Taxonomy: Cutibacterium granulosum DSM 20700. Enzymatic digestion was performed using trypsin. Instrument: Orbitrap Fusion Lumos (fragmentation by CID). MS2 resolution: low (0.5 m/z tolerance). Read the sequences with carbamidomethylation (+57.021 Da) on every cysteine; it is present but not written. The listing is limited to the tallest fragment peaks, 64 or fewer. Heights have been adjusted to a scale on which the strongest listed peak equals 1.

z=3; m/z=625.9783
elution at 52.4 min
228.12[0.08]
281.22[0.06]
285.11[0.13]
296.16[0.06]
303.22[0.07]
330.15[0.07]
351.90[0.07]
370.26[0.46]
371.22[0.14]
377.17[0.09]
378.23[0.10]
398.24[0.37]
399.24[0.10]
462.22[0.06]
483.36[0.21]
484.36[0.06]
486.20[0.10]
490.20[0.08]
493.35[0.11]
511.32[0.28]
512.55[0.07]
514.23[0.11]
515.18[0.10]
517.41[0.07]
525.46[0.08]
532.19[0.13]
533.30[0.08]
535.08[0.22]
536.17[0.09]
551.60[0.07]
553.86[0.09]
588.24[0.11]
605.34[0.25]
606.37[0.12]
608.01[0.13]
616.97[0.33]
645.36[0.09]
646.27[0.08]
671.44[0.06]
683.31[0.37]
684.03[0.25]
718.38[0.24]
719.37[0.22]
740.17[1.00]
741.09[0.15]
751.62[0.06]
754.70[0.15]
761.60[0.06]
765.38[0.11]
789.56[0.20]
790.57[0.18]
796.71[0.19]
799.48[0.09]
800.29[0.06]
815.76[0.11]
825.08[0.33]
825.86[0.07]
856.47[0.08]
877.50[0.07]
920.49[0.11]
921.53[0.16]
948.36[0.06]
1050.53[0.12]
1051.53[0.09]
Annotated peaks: 303.22 (y2) | 351.90 (y5^2+) | 799.48 (y6) | 553.86 (y8^2+) | 740.17 (y12^2+) | 796.71 (y13^2+) | 825.08 (y14^2+) | 228.12 (b3) | 285.11 (b4) | 398.24 (b5) | 511.32 (b6) | 616.97 (y10-H2O^2+) | 493.35 (b6-H2O) | 856.47 (b16-H2O^2+) | 483.36 (a6) | 683.31 (b8 or y11^2+) | 399.24 (b5 iso1)
Call: GGLGLLDGSFCPHFDRK
Certainty: firm, 99%
Runners-up: n/a
Modified residues: only the fixed ones
Formula: C83H126N24O24S
Mass error: +1.8 ppm
Share of listed intensity explained: 41%
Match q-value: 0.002
Residues the ladder does not order: G1-L3, D7-S9, F10-C11, H13-D15, R16-K17